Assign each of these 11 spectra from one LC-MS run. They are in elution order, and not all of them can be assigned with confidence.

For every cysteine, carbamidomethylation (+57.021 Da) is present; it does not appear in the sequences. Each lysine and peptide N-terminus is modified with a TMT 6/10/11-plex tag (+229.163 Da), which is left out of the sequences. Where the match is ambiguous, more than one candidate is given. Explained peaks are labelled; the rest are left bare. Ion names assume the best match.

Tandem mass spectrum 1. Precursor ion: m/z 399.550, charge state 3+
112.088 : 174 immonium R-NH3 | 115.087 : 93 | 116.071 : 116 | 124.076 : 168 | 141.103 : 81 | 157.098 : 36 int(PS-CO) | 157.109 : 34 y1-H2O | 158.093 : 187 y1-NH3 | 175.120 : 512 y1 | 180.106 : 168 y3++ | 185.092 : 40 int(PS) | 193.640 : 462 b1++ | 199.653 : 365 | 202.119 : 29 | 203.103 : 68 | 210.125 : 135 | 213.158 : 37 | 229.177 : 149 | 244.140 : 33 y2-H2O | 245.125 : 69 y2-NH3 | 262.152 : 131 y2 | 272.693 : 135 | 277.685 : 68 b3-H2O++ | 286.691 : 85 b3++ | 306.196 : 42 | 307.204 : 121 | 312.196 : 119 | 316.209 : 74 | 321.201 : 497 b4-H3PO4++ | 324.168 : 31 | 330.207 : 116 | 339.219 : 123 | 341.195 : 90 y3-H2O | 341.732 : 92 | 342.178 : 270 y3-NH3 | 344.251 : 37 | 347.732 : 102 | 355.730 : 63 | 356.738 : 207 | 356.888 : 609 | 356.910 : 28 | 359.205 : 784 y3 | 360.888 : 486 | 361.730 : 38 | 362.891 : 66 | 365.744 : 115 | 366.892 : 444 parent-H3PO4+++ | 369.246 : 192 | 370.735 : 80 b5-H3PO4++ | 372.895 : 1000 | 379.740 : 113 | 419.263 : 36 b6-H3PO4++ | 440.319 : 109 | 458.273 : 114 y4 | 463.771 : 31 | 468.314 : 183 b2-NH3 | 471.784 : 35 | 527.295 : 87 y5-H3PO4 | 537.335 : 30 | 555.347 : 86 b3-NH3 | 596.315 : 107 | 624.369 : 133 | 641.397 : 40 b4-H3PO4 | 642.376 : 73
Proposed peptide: RVSS[Phospho]VPSR
Est. probability: 0.95
Alternative assignments: none
Matched intensity: 45%
Observed mass: 1195.628 Da
Residues the ladder does not order: V2-S3

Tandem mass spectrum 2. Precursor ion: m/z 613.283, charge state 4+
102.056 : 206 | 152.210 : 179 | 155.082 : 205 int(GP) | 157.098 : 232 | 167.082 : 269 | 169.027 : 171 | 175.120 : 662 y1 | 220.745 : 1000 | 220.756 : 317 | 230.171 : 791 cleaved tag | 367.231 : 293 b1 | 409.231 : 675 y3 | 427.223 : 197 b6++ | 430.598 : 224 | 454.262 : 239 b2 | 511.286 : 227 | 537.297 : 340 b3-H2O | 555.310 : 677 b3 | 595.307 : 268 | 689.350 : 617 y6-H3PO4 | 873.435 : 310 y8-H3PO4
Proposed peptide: HSTPSNSSNPSGPPSPNS[Phospho]PHR
Est. probability: 0.90
Alternative assignments: none
Matched intensity: 62%
Observed mass: 2449.103 Da
Residues the ladder does not order: P4-N6, S7-S18, P19-H20

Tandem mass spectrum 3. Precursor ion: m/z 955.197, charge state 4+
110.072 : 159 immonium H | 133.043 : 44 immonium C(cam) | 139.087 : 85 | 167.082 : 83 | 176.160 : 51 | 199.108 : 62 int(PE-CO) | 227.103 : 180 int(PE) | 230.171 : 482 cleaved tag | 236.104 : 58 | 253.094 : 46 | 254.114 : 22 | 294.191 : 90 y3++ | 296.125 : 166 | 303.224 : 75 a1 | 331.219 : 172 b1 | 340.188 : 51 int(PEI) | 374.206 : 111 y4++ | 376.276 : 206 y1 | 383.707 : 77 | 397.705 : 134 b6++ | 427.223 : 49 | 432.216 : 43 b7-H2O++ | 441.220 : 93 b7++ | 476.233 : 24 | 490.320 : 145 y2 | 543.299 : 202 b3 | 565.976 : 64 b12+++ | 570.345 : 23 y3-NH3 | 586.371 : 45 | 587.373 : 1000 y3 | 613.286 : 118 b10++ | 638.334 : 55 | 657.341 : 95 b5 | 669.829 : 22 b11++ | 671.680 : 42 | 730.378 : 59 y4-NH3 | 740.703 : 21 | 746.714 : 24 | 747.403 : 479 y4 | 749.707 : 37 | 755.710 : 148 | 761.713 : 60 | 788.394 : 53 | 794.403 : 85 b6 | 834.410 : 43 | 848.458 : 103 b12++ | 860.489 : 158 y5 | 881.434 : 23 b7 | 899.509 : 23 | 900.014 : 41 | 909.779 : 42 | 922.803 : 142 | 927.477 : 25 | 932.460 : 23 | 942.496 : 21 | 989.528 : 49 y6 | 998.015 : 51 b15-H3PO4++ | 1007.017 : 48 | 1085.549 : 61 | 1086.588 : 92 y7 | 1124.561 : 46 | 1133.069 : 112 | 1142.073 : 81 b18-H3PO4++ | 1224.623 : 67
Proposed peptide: TPDGGHSSQEIKS[Phospho]ETSSNPSS[Phospho]PEICPNK
Est. probability: 0.25
Alternative assignments: TPDGGHSSQEIKSET[Phospho]SSNPSS[Phospho]PEICPNK (confidence 0.15); TPDGGHSSQEIKSETSS[Phospho]NPSS[Phospho]PEICPNK (confidence 0.15); TPDGGHSSQEIKSETS[Phospho]SNPSS[Phospho]PEICPNK (confidence 0.15)
Observed mass: 3816.759 Da

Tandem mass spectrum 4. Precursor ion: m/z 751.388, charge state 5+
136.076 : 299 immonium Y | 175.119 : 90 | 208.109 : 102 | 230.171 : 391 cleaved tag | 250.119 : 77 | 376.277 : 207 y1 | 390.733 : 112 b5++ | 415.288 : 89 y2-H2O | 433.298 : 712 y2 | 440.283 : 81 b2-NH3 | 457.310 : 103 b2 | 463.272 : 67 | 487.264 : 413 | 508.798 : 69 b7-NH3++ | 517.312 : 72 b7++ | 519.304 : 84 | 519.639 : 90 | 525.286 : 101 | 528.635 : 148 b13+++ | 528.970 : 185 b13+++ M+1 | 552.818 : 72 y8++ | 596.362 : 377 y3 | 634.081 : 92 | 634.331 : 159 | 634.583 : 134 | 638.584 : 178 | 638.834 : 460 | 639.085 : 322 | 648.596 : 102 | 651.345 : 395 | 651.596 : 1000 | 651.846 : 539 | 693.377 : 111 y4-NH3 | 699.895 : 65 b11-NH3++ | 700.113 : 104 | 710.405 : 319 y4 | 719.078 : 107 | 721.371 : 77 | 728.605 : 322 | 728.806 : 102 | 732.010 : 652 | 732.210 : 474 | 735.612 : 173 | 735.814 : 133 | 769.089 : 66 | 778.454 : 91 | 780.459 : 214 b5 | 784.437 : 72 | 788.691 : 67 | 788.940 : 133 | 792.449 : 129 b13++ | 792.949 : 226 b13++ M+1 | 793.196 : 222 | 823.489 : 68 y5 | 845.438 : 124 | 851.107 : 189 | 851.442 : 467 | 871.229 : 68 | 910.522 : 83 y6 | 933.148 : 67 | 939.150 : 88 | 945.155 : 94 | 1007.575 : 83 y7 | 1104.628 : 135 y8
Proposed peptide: ARPPEPRPPSTPAPPVRDSCSS[Phospho]PPSLNYGK
Est. probability: 0.50
Alternative assignments: ARPPEPRPPSTPAPPVRDS[Phospho]CSSPPSLNYGK (confidence 0.20); ARPPEPRPPSTPAPPVRDSCS[Phospho]SPPSLNYGK (confidence 0.15)
Observed mass: 3751.904 Da

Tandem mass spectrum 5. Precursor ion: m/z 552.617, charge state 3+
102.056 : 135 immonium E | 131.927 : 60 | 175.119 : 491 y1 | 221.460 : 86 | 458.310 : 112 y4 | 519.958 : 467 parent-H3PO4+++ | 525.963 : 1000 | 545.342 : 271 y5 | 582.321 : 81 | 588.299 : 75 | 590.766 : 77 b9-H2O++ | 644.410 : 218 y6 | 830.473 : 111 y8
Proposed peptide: S[Phospho]RSGEGEVSGLLR
Est. probability: 0.45
Alternative assignments: SRS[Phospho]GEGEVSGLLR (confidence 0.40)
Observed mass: 1654.829 Da

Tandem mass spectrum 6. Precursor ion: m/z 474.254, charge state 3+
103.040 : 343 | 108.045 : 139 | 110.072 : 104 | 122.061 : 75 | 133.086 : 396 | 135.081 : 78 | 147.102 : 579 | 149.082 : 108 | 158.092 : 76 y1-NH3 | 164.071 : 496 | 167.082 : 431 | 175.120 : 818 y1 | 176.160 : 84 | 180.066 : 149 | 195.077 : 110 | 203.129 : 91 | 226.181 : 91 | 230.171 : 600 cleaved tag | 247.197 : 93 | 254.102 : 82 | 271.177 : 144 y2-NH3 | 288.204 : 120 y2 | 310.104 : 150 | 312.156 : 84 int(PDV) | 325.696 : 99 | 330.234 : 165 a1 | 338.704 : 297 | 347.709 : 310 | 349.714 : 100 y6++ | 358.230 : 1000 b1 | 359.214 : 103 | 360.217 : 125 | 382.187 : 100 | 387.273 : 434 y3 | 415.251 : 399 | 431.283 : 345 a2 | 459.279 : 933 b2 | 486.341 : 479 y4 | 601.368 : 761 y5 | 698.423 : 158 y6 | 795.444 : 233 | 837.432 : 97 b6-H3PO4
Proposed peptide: QTPS[Phospho]PDVVLR
Est. probability: 0.98
Alternative assignments: none
Matched intensity: 55%
Observed mass: 1419.740 Da
Residues the ladder does not order: P3-S4

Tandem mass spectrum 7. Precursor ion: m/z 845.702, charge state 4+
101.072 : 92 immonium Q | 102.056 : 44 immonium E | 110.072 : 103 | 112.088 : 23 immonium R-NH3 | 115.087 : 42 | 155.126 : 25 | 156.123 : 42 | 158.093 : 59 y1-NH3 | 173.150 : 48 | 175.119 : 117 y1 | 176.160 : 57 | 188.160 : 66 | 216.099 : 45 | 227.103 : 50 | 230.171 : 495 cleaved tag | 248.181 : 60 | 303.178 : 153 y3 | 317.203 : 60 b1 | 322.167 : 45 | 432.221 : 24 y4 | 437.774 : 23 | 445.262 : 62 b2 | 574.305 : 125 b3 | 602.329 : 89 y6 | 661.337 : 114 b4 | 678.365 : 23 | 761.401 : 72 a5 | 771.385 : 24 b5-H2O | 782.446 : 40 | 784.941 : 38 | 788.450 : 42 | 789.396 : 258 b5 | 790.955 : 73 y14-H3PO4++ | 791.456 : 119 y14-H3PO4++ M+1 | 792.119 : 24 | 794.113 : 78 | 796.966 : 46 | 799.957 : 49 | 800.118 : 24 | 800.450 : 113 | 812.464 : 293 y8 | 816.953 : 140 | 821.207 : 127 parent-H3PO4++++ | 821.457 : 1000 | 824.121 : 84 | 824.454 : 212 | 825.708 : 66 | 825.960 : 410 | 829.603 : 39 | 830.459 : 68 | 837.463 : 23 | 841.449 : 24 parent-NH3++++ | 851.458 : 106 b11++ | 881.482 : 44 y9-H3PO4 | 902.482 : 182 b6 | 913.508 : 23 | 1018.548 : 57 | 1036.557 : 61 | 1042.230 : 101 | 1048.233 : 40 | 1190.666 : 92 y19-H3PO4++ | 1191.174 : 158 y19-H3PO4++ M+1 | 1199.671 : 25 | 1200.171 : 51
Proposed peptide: SQESQLPEESKPASSKS[Phospho]PLGLEAGR
Est. probability: 0.90
Alternative assignments: none
Matched intensity: 47%
Observed mass: 3378.779 Da
Residues the ladder does not order: P7-K11, P12-S17, P18-L19, G20-L21, A23-G24

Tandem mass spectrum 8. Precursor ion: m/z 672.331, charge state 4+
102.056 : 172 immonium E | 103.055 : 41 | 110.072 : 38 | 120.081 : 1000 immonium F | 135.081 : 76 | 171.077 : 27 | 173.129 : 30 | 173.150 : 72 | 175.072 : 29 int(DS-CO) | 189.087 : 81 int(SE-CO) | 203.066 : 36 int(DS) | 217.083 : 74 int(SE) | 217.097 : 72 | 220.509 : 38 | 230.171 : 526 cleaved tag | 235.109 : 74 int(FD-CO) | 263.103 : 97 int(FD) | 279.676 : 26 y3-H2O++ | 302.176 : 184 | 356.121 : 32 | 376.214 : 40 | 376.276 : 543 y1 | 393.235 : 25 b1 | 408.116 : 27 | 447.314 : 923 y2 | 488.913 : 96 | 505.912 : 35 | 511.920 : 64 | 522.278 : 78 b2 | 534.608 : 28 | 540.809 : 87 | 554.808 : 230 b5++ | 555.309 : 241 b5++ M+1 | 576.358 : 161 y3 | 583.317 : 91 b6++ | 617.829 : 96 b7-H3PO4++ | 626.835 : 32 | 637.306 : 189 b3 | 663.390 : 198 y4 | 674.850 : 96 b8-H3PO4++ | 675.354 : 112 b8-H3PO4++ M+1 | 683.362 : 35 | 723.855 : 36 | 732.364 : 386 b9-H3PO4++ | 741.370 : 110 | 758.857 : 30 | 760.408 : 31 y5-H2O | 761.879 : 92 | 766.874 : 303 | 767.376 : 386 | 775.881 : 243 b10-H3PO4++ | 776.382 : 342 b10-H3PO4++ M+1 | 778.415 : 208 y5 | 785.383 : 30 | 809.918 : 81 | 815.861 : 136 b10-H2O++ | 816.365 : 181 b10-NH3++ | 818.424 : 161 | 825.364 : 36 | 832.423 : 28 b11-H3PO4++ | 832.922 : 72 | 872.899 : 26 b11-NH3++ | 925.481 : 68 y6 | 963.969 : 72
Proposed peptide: YEDNKGS[Phospho]NDSIFDSEAK
Est. probability: 0.90
Alternative assignments: YEDNKGSNDS[Phospho]IFDSEAK (confidence 0.10)
Matched intensity: 73%
Observed mass: 2685.295 Da
Residues the ladder does not order: N4-K5, S7-I11

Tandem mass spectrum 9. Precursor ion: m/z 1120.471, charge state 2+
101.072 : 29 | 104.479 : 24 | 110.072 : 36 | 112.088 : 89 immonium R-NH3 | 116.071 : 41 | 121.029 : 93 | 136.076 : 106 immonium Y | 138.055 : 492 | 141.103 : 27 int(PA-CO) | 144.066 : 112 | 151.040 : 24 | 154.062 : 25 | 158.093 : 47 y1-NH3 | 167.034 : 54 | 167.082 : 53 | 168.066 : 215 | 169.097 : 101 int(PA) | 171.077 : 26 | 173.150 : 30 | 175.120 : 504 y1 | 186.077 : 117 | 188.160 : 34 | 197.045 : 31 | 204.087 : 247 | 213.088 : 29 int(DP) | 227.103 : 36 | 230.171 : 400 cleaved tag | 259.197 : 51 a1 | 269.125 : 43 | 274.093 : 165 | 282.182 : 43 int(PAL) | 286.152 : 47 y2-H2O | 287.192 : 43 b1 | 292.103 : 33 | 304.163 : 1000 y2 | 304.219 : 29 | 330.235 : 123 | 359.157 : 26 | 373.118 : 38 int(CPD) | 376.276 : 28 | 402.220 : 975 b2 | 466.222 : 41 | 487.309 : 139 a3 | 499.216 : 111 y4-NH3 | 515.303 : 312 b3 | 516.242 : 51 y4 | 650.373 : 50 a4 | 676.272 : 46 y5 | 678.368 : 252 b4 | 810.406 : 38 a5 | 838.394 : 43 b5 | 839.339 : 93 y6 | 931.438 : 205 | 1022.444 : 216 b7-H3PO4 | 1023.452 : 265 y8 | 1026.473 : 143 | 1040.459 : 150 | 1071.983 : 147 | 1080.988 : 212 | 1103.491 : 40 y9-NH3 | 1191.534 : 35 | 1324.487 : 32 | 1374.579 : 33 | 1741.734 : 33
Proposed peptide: GDIYCS[Phospho]DPALYCPDER
Est. probability: 0.99
Alternative assignments: none
Matched intensity: 62%
Observed mass: 2238.927 Da
Residues the ladder does not order: S6-P8, A9-L10, P13-D14

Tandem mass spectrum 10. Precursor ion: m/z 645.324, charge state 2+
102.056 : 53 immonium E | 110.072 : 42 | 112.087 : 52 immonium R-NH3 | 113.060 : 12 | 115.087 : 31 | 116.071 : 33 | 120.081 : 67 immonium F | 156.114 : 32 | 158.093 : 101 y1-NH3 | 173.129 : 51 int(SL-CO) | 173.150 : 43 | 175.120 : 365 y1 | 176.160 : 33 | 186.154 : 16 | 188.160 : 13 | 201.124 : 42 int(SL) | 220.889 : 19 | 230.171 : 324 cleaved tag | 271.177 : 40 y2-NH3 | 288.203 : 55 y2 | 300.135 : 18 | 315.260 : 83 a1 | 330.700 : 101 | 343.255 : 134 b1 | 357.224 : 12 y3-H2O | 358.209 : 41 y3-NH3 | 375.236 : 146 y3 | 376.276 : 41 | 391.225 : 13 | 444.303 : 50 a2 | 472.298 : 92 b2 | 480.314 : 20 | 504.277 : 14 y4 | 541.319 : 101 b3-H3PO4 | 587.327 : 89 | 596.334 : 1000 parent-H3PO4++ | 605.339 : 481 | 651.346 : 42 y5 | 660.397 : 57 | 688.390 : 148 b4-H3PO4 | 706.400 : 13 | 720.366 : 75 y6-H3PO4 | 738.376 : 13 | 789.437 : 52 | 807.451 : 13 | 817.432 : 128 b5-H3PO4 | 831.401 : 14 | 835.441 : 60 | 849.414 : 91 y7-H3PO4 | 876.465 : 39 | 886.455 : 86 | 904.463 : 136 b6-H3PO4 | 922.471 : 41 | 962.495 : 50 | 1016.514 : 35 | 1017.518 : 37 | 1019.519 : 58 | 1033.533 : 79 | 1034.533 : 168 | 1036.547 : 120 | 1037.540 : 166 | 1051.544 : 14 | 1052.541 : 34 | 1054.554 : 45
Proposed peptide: LES[Phospho]FESLR
Est. probability: 0.99
Alternative assignments: none
Matched intensity: 61%
Observed mass: 1288.633 Da
Residues the ladder does not order: none

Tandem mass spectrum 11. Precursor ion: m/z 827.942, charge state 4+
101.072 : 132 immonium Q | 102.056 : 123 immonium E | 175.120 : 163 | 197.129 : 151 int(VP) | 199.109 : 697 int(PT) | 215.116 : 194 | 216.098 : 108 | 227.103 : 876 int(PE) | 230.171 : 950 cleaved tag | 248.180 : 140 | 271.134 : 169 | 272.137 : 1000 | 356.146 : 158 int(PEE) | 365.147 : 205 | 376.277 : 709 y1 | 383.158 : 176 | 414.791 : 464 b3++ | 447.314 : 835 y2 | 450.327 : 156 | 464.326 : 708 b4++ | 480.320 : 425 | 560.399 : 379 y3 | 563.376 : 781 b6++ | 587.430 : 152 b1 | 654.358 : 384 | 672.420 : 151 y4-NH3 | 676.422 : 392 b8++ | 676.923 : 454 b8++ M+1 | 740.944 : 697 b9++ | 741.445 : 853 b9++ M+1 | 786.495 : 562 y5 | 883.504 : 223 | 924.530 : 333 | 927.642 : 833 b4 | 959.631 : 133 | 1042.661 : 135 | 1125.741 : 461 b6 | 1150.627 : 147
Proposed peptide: KLQVPTPEEM[Oxidation]SNLTPESS[Phospho]PELAK
Est. probability: 0.40
Alternative assignments: KLQVPTPEEM[Oxidation]SNLT[Phospho]PESSPELAK (confidence 0.30); KLQVPTPEEM[Oxidation]SNLTPES[Phospho]SPELAK (confidence 0.10); KLQVPTPEEM[Oxidation]S[Phospho]NLTPESSPELAK (confidence 0.05)
Observed mass: 3307.739 Da

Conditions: The sample originates from Mus musculus. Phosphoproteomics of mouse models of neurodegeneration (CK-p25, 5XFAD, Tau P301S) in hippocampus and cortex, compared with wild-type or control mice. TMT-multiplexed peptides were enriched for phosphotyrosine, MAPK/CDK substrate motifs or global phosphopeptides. Digestion protease: trypsin. The peptide ions were fragmented by HCD.